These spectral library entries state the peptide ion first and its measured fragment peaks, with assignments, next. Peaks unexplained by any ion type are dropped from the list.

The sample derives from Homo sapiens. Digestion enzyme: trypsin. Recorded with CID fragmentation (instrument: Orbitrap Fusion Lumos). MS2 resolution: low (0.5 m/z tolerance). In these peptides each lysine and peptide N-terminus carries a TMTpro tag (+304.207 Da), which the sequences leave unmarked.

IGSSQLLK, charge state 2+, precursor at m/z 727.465
390.14;11% a1
418.15;40% b1
451.20;72% y1
475.24;9% b2
534.33;6% a3
562.15;14% b3
564.20;16% y2
649.28;8% b4
659.35;8% y3-H2O
677.31;18% y3
718.44;100% precursor-H2O 2+
777.33;20% b5
890.42;26% b6
1003.58;41% b7
1004.66;7% b7 isotope
1036.51;51% y7
1037.42;8% y7 isotope
Probability correct: 0.98

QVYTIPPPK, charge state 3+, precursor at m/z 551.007
323.15;3% y3 2+
371.54;100% y4 2+
446.24;18% b5-H2O 2+
455.11;8% b5 2+
503.81;4% b6 2+
645.30;4% y3
742.45;15% y4
743.44;2% y4 isotope
909.43;34% b5
910.52;9% b5 isotope
Probability correct: 0.95